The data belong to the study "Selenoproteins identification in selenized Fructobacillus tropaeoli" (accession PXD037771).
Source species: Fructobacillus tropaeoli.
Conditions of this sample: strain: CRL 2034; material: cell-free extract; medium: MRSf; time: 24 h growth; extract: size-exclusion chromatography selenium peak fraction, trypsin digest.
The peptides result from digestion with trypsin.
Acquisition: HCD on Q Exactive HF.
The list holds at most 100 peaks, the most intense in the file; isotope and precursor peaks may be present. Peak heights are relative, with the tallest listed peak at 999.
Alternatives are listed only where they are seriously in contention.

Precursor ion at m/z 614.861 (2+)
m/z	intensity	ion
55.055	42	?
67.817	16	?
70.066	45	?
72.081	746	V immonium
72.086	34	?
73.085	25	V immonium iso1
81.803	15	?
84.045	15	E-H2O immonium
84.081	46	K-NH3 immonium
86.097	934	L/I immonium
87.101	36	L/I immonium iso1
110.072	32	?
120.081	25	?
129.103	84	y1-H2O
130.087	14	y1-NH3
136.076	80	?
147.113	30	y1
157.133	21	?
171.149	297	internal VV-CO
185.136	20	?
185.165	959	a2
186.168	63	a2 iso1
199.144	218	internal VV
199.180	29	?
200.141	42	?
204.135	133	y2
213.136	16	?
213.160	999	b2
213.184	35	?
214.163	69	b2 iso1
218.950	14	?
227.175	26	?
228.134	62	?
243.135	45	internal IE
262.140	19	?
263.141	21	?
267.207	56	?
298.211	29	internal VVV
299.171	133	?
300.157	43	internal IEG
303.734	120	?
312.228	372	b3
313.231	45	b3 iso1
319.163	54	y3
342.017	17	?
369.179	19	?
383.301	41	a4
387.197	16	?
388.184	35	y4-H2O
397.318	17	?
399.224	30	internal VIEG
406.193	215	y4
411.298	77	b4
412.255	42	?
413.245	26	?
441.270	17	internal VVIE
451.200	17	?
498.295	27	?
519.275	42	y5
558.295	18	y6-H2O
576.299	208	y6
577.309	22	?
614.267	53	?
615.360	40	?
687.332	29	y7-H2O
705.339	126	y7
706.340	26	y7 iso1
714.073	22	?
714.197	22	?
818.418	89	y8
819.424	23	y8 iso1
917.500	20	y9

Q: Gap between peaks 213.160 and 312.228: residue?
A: Gap of 99.068 observed, consistent with residue mass 99.068 for valine (V).

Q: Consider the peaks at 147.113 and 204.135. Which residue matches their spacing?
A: The residue matching the gap of 57.022 is glycine (G), residue mass 57.021.

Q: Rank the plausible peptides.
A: LVVVIEGISDGK, probability 99%